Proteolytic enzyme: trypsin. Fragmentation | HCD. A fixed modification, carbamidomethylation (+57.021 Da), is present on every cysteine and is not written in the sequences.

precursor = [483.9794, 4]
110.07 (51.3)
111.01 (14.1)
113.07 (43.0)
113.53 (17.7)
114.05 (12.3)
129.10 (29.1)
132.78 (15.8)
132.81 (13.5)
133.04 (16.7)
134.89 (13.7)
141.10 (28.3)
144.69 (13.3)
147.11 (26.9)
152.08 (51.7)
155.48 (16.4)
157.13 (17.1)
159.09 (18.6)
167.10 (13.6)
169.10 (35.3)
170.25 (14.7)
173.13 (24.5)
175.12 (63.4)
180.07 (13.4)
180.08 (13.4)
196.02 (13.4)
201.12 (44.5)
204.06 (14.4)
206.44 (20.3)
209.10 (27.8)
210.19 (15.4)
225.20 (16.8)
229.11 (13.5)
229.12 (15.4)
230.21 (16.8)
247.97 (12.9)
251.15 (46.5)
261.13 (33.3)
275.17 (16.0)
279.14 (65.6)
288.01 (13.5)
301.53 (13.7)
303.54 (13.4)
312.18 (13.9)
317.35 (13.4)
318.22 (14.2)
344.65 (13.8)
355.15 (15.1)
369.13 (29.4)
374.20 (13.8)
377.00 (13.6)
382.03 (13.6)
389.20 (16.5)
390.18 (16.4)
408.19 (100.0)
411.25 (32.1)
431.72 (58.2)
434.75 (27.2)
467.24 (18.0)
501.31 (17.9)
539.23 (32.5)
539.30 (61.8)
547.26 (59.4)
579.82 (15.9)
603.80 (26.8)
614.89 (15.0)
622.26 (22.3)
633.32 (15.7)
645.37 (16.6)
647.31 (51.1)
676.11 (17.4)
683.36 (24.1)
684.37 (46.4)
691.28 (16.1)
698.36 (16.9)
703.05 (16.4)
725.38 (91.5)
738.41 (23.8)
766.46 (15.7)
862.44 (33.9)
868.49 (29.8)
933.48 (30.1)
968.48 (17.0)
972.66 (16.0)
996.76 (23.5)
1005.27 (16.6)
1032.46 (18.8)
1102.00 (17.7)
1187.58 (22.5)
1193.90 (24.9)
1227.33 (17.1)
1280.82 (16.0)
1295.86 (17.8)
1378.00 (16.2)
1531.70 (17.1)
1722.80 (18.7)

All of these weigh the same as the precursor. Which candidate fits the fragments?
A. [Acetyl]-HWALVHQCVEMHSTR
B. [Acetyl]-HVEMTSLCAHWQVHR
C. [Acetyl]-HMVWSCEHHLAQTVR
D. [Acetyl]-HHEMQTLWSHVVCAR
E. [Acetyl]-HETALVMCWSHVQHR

Option B.

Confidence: 0.99
Peak identities: y1+ at 175.12 | y2+ at 312.18 | y3+ at 411.25 | y4+ at 539.30 | y5+ at 725.38 | y6+ at 862.44 | y6++ at 431.72 | y7+ at 933.48 | y7++ at 467.24 | y8++ at 547.26 | y9++ at 603.80 | y10++ at 647.31 | b1+ at 180.08 | b2+ at 279.14 | b3+ at 408.19 | b4+ at 539.23 | b2-H2O+ at 261.13 | b3-H2O+ at 390.18 | b5-H2O+ at 622.26 | b6-H2O++ at 355.15 | a1+ at 152.08 | a2+ at 251.15 | internal-SL-CO at 173.13 | internal-SL at 201.12 | internal-AH at 209.10 | internal-VE at 229.12 | internal-CAH at 369.13 | imm. H at 110.07 | imm. C(cam) at 133.04 | imm. W at 159.09